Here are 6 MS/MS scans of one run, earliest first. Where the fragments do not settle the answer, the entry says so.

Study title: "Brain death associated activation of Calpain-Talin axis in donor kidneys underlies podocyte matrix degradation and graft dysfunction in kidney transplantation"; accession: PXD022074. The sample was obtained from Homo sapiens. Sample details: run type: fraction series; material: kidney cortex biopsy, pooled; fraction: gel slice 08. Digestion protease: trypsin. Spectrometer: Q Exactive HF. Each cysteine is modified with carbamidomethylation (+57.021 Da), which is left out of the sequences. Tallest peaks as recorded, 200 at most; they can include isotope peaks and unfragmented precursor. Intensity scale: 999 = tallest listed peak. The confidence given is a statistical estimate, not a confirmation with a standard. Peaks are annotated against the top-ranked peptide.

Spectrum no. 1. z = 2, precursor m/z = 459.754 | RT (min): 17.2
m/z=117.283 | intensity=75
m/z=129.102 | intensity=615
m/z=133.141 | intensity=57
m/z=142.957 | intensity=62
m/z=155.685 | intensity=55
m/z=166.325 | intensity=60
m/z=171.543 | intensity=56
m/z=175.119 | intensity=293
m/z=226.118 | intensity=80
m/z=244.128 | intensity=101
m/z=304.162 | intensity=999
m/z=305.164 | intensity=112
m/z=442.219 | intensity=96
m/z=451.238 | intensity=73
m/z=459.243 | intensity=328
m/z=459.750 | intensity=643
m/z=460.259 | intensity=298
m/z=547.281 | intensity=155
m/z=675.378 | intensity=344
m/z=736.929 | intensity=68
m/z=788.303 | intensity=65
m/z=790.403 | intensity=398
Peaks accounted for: y1 = 175.119 | y6 = 675.378 | y7 = 790.403 | b2 = 244.128 | b2-H2O = 226.118 | parent-NH3(2+) = 451.238 | parent(2+) = 459.750
Peptide call: KDVDKGTR
How sure: fairly high
Cleavages seen: 3 of 7
Order taken from the database: V3-T7

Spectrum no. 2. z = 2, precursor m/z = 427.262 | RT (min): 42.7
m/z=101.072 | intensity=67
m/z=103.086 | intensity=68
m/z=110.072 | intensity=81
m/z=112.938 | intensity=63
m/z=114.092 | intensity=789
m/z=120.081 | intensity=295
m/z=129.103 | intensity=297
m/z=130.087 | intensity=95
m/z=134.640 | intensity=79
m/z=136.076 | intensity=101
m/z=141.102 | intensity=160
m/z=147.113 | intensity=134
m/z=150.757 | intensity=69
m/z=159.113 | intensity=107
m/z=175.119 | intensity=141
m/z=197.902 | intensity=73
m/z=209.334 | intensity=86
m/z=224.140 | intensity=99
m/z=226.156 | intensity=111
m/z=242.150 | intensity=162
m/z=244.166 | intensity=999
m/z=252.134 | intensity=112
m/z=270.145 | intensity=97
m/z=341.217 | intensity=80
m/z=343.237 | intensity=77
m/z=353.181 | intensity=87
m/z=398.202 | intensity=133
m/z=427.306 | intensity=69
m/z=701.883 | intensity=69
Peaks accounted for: y1 = 147.113 | y2 = 244.166 | y3 = 341.217 | y1-H2O = 129.103 | y1-NH3 = 130.087 | y2-H2O = 226.156
Peptide call: KVPSTPPK
How sure: medium

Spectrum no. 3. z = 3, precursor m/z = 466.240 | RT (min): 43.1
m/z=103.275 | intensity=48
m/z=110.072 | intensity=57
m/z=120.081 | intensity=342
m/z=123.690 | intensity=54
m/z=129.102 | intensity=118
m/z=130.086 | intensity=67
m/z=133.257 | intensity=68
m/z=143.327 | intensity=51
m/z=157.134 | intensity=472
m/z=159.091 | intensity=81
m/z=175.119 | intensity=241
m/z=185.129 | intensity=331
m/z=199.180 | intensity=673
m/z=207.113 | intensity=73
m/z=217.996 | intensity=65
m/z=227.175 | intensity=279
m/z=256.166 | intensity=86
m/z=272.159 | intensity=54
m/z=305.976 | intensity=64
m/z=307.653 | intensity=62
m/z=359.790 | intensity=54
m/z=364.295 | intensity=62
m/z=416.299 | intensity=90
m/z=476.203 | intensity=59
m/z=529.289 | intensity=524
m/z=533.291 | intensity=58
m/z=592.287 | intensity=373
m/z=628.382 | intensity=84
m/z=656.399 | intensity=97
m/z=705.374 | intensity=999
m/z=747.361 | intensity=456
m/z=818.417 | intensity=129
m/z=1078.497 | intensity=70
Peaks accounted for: none made
Peptide call: unidentified

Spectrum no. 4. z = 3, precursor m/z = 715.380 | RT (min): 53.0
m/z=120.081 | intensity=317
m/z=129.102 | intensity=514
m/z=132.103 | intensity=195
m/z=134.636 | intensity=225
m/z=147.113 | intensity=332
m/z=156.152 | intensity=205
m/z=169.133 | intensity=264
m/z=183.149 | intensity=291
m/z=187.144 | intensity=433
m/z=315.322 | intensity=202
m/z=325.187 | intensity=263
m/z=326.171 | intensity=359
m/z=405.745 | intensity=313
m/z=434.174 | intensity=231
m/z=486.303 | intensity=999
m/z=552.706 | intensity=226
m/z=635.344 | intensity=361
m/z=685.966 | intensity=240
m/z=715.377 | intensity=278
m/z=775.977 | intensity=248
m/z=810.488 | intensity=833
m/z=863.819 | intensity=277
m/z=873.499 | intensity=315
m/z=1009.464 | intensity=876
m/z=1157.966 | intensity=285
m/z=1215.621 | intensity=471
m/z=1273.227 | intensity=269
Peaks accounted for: none made
Peptide call: no peptide assigned

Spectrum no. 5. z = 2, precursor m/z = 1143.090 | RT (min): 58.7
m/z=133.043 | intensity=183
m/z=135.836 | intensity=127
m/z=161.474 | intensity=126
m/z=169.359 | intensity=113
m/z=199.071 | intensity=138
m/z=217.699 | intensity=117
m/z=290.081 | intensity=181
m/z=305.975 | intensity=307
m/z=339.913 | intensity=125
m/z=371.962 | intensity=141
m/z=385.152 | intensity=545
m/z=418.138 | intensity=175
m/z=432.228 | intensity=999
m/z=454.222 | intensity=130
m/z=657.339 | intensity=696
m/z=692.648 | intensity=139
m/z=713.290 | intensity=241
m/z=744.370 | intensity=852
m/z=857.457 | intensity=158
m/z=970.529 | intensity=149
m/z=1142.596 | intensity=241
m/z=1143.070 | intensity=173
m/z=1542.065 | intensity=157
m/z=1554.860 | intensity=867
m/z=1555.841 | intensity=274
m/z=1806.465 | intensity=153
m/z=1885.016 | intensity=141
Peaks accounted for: none made
Peptide call: no reliable match

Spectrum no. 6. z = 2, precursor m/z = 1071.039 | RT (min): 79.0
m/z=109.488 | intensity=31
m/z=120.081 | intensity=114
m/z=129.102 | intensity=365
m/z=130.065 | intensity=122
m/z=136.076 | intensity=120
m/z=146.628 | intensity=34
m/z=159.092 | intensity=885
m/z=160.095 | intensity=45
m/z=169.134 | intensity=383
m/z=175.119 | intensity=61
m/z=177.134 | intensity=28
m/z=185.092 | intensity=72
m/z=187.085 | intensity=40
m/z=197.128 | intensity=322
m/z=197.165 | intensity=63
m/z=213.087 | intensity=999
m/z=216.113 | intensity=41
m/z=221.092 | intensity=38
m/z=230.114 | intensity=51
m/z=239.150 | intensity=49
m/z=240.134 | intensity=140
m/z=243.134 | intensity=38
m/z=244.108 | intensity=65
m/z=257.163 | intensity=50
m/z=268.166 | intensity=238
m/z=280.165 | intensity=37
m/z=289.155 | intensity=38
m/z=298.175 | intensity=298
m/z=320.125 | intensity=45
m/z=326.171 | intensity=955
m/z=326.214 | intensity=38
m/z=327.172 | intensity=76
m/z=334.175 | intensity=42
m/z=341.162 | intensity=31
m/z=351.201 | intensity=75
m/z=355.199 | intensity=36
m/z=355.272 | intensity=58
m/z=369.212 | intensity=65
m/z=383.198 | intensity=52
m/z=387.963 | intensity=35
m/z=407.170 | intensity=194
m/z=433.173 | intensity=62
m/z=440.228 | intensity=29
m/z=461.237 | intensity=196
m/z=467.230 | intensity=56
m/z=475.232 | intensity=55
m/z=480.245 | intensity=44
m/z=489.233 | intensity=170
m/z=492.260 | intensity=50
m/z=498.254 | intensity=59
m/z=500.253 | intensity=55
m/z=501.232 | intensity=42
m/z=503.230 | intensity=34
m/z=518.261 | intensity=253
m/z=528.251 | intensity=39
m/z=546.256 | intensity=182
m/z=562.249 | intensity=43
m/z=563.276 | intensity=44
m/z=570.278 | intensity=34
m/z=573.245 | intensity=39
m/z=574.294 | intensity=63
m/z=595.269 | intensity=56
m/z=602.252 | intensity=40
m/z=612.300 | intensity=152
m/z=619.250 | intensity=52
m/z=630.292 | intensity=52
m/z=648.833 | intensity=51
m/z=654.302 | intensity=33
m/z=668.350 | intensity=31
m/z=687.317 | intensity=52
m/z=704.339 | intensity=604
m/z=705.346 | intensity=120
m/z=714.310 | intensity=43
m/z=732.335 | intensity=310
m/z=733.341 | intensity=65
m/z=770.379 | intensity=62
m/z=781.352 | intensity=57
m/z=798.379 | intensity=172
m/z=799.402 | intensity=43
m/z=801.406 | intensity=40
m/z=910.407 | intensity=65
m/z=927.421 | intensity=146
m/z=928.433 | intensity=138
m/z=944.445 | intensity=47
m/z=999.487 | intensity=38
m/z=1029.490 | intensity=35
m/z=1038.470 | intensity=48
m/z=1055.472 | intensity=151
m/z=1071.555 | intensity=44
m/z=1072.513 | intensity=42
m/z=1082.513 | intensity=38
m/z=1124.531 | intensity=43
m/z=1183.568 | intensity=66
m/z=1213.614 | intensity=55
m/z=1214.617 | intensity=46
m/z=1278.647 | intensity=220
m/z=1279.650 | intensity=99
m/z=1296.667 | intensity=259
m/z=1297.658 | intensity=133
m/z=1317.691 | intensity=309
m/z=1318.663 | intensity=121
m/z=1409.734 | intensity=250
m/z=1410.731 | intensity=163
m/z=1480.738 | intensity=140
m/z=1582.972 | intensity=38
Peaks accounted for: none made
Peptide call: unknown